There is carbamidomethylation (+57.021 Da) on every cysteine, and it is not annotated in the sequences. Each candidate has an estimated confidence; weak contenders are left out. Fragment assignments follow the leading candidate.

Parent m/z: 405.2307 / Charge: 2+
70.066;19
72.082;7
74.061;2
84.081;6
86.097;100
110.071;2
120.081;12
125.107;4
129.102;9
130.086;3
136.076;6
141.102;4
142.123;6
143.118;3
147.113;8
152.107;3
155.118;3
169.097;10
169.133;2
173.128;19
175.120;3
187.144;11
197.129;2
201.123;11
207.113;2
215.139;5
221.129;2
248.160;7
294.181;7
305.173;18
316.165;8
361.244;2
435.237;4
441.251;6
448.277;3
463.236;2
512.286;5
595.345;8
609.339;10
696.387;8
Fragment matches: 70.066 -> imm. P; 84.081 -> imm. K-NH3; 86.097 -> imm. L/I; 120.081 -> imm. F; 129.102 -> y1-H2O; 130.086 -> y1-NH3; 141.102 -> internal-PA-CO; 147.113 -> y1; 169.097 -> internal-PA; 173.128 -> a2; 201.123 -> b2; 294.181 -> y2; 305.173 -> y5++; 316.165 -> internal-PAF; 441.251 -> y3; 463.236 -> internal-PAFF; 512.286 -> y4; 609.339 -> y5
Call: LSPAFFK
Confidence: high
Monoisotopic mass: 808.4483 Da; Precursor mass error: -1.8 ppm; Intensity explained: 73%; Bonds covered: 5 of 6; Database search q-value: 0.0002; Protein: Serpin (Serine proteinase inhibitor) family protein (MXAN_4276, Q1D4H2); Neutral mass: 808.447 Da; Order taken from the database: L1-S2

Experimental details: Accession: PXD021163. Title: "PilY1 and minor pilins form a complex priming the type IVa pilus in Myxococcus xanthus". organism=Myxococcus xanthus DK 1622. Sample details: strain: DK1622 derivative. Digestion: trypsin. Which instrument? Q Exactive.